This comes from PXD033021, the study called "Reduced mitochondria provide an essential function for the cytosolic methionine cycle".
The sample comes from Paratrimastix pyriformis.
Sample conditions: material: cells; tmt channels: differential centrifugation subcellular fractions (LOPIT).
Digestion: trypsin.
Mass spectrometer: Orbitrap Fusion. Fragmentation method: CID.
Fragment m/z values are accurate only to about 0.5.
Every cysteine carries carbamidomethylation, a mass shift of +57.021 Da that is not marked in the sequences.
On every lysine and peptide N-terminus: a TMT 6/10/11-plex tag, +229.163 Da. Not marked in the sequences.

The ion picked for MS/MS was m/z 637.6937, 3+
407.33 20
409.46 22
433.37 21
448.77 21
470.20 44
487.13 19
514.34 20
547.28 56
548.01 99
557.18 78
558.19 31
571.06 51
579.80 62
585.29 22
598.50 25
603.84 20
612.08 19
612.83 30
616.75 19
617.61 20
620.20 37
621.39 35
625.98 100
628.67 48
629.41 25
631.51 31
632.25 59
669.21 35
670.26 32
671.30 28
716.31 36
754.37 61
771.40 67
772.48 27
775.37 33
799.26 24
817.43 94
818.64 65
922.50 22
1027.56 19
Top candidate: QNLMTPLLTLSGHTR [99%]
Modifications: only the fixed ones
Molecular formula: C80[13C]4H144N23[15N]O24S
Precursor error: -0.9 ppm
Intensity explained: 41%
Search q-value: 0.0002
Species: Paratrimastix pyriformis
Order not fixed by the main ion series: Q1-L3, P6-L7, G12-R15
Peaks accounted for: 470.20 [y4]; 514.34 [b7++]; 548.01 [y10++]; 557.18 [y5]; 558.19 [y5 isotope]; 571.06 [b8++]; 585.29 [b3]; 598.50 [y11++]; 670.26 [y6]; 716.31 [b4]; 771.40 [y7]; 772.48 [y7 isotope]; 817.43 [b5]; 1027.56 [b7]